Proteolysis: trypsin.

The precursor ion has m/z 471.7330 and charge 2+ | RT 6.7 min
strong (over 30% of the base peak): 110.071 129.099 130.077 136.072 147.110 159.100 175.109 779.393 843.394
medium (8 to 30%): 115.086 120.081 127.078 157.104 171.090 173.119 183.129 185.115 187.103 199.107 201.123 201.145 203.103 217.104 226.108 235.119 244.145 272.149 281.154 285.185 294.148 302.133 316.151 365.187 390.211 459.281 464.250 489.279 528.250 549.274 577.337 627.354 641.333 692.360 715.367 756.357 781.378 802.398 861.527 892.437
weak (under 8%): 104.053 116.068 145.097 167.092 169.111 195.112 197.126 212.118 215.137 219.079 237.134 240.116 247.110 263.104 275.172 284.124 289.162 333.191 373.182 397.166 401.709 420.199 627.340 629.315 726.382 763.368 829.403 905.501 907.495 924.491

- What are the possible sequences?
  VSDLYAM(ox)K (very strong, 99%)

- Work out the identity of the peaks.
  y1+ at 147.110, y2+ at 294.148, y3+ at 365.187, y4+ at 528.250, y5+ at 641.333, y6+ at 756.357, y7+ at 843.394, b3+ at 302.133, y4-CH4SO+ at 464.250, y5-CH4SO+ at 577.337, y6-CH4SO+ at 692.360, y7-CH4SO+ at 779.393, b3-H2O+ at 284.124, immonium M at 104.053

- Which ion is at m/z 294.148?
  At m/z 294.148: y2+, corresponding to the last 2 residues (MK), charge 1+.

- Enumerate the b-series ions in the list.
  b3.

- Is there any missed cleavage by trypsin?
  No missed sites.

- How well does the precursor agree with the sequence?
  We calculate m/z 471.7337, so the error is -1.5 ppm.